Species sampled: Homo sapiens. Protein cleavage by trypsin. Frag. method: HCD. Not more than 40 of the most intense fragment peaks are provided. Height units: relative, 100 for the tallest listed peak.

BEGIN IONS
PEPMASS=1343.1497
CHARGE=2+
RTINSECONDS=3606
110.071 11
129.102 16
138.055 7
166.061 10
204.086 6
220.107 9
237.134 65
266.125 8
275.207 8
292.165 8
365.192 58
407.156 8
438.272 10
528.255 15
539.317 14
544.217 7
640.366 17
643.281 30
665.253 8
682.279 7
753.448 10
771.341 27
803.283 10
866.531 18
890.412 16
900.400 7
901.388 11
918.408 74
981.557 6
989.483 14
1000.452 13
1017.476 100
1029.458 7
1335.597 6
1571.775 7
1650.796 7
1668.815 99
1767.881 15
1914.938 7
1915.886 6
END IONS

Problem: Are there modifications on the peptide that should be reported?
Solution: No.

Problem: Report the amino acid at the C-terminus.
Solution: Lysine, i.e. K.

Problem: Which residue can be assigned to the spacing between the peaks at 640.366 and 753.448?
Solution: Gap of 113.082 observed, consistent with residue mass 113.084 for leucine or isoleucine (L/I).

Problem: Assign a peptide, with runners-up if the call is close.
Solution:
* VHQYDQFVPSEENMDLLTTYKK: 99%

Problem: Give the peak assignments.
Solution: 110.071 (immonium H); 129.102 (y1-18); 237.134 (b2); 266.125 (internal HQ); 275.207 (y2); 292.165 (internal YK); 365.192 (b3); 407.156 (internal QYD); 438.272 (y3); 528.255 (b4); 539.317 (y4); 544.217 (internal HQYD); 640.366 (y5); 643.281 (b5); 753.448 (y6); 771.341 (b6); 866.531 (y7); 890.412 (a7); 900.400 (b7-18); 901.388 (b7-17); 918.408 (b7); 981.557 (y8); 989.483 (a8); 1000.452 (b8-17); 1017.476 (b8); 1650.796 (y14-18); 1668.815 (y14); 1767.881 (y15); 1914.938 (y16)

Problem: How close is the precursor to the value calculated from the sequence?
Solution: The calculated m/z is 1343.1469, so the error is +2.1 ppm.

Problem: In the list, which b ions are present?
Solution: b2, b3, b4, b5, b6, b7 and b8.

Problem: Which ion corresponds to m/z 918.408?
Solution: The annotation at m/z 918.408 is b7, which stands for the first 7 residues (VHQYDQF), charge 1+.

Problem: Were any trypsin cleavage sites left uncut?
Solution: The count is 1, after K21.